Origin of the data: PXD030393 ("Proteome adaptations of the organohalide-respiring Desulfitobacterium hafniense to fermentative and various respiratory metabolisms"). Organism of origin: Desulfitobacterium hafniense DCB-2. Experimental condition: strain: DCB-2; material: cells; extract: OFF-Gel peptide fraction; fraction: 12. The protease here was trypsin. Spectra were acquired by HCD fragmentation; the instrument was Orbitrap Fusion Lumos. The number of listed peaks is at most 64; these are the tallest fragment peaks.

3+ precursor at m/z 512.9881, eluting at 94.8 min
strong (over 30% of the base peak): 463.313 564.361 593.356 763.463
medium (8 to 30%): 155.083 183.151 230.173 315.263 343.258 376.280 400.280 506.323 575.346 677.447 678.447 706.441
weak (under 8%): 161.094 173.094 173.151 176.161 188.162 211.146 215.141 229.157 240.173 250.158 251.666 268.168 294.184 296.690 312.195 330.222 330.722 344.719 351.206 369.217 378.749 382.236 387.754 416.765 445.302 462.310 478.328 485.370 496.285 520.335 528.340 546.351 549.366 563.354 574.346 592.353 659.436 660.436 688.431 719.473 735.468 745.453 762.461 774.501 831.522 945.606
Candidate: (+229.16)-LYSIGPITSK(+229.16) - confident
Chemical formula: C66[13C]8H123N13[15N]2O19; Share of listed intensity explained: 90%; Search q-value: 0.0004; Organism: Desulfitobacterium hafniense; Measured neutral mass: 1535.942 Da; Residues the ladder does not order: none
Peaks accounted for:
mz,ion
155.083,internal GP
183.151,internal PI-CO
211.146,internal PI
215.141,internal IT
230.173,tag ion
268.168,internal IGP
294.184,internal PIT-H2O
312.195,internal PIT
315.263,a1
330.222,y4-H2O²⁺
343.258,b1
369.217,internal GPIT
376.280,y1
378.749,y5-H2O²⁺
387.754,y5²⁺
445.302,y2-H2O
463.313,y2
478.328,a2
506.323,b2
546.351,y3-H2O
564.361,y3
575.346,b3-H2O
593.356,b3
659.436,y4-H2O
677.447,y4
678.447,a4
688.431,b4-H2O
706.441,b4
735.468,a5
745.453,b5-H2O
763.463,b5
774.501,y5
831.522,y6